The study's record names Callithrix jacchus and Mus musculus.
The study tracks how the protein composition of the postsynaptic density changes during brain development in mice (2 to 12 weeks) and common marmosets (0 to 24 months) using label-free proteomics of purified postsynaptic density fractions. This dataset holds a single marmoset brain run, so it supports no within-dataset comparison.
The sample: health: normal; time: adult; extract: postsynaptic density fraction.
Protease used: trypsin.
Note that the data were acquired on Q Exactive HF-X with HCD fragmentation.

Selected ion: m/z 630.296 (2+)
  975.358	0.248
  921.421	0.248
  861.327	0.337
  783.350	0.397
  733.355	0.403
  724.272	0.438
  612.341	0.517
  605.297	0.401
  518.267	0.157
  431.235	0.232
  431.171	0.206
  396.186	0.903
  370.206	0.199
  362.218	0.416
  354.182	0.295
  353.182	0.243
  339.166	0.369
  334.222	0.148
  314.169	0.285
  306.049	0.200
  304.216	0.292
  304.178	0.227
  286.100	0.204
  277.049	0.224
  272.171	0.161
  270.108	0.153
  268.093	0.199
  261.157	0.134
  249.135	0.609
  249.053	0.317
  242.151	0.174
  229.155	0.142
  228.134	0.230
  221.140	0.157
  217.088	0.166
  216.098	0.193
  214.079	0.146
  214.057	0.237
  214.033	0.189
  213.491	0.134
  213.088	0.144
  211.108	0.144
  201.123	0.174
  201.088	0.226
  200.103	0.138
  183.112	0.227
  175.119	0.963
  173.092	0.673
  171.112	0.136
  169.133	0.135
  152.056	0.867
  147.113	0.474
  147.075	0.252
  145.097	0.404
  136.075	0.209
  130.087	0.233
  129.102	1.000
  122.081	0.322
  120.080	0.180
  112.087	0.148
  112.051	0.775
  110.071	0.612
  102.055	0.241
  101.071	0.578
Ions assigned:
* 101.071 = Q immonium
* 112.087 = R-NH3 immonium
* 175.119 = y1
* 183.112 = a2
* 211.108 = b2
* 339.166 = b3
* 396.186 = b4
* 431.235 = y3
* 518.267 = y4
* 605.297 = y5
* 733.355 = y6
* 921.421 = y8
Assignment: (-17.03)-QVQGMQSSQQR
Posterior probability: 99%
PTMs: cyclisation to pyroglutamate on the N-terminus; Molecular formula: C49H82N18O19S; Matched intensity: 24%; Cleavages seen: 8 of 10; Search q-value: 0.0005